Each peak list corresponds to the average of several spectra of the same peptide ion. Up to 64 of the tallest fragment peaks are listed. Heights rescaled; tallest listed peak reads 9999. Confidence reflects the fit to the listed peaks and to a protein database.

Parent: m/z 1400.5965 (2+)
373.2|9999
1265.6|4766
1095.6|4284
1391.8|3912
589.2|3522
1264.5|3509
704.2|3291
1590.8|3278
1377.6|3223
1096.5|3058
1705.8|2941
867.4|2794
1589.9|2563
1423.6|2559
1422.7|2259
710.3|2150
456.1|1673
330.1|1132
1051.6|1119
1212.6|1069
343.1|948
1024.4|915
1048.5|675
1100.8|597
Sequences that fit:
1. AAAEEAGHPEWDLPDDAGTYN(+0.98)DTPEK (prob. 90%)
Elemental formula: C120H170N30O48
Share of listed intensity explained: 54%
Order taken from the database: A1-E4, E5-G7, H8-D12, P14-T19, D22-T23, P24-K26
Marked peaks: 343.1 [b4], 373.2 [y3], 456.1 [y4-H2O], 589.2 [y5], 704.2 [y6], 867.4 [y7], 1100.8 [y19++], 1264.5 [b12], 1377.6 [b13], 1391.8 [p-H2O++], 1423.6 [y13]

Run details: The sample material stems from Zea mays. Fragmentation was carried out by HCD. Low-resolution MS/MS; allow 0.5 m/z on fragment masses.